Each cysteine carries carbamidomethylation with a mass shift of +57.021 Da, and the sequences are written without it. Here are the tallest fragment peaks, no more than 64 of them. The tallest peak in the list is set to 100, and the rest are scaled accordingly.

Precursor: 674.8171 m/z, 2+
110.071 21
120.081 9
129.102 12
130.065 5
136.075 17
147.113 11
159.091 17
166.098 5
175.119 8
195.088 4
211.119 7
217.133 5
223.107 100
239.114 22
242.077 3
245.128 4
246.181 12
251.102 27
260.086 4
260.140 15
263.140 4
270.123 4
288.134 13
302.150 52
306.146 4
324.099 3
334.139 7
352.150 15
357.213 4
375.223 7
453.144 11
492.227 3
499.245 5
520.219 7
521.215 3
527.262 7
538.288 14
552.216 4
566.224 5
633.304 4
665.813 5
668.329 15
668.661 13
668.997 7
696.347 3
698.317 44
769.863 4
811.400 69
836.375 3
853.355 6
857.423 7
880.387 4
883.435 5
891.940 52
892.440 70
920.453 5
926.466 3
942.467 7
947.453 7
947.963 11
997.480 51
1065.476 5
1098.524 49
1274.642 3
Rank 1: SYTWLCYEVK
Confidence: very strong, 99%
Other candidates: -
Mods: only the fixed ones | Elemental formula: C63H89N13O18S | Theoretical neutral mass: 1347.6169 Da | Precursor error: +2.0 ppm | Matched intensity: 57% | Bonds covered: 8 of 9 | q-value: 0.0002 | Measured neutral mass: 1347.620 Da | Residues the ladder does not order: S1-Y2
Peak identities:
110.071 21 unassigned
120.081 9 unassigned
129.102 12 y1-H2O
130.065 5 unassigned
136.075 17 imm(Y)
147.113 11 y1
159.091 17 imm(W)
166.098 5 unassigned
175.119 8 unassigned
195.088 4 unassigned
211.119 7 unassigned
217.133 5 unassigned
223.107 100 a2
239.114 22 unassigned
242.077 3 unassigned
245.128 4 unassigned
246.181 12 y2
251.102 27 b2
260.086 4 unassigned
260.140 15 internal-TW-CO
263.140 4 unassigned
270.123 4 internal-TW-H2O
288.134 13 internal-TW
302.150 52 unassigned
306.146 4 unassigned
324.099 3 internal-CY
334.139 7 b3-H2O
352.150 15 b3
357.213 4 y3-H2O
375.223 7 y3
453.144 11 internal-CYE
492.227 3 unassigned
499.245 5 y7++
520.219 7 b4-H2O
521.215 3 unassigned
527.262 7 unassigned
538.288 14 y4
552.216 4 internal-CYEV
566.224 5 internal-LCYE
633.304 4 b5-H2O
665.813 5 prec-H2O++
668.329 15 unassigned
668.661 13 unassigned
668.997 7 unassigned
696.347 3 unassigned
698.317 44 y5
769.863 4 unassigned
811.400 69 y6
836.375 3 unassigned
853.355 6 unassigned
857.423 7 unassigned
880.387 4 unassigned
883.435 5 unassigned
891.940 52 unassigned
892.440 70 unassigned
920.453 5 unassigned
926.466 3 unassigned
942.467 7 unassigned
947.453 7 unassigned
947.963 11 unassigned
997.480 51 y7
1065.476 5 unassigned
1098.524 49 y8
1274.642 3 unassigned

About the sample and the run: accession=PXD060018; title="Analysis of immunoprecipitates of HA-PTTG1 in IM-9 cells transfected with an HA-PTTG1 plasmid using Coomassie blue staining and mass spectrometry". The sample was sourced from Homo sapiens. Experimental condition: strain: IM-9; material: cells; genotype: overexpression of HA-PTTG1; treatment: anti-HA immunoprecipitation (bait HA-PTTG1); extract: anti-HA agarose immunoprecipitate, SDS-PAGE gel bands. The digesting enzyme was trypsin. Run on LTQ Orbitrap, fragmented with HCD.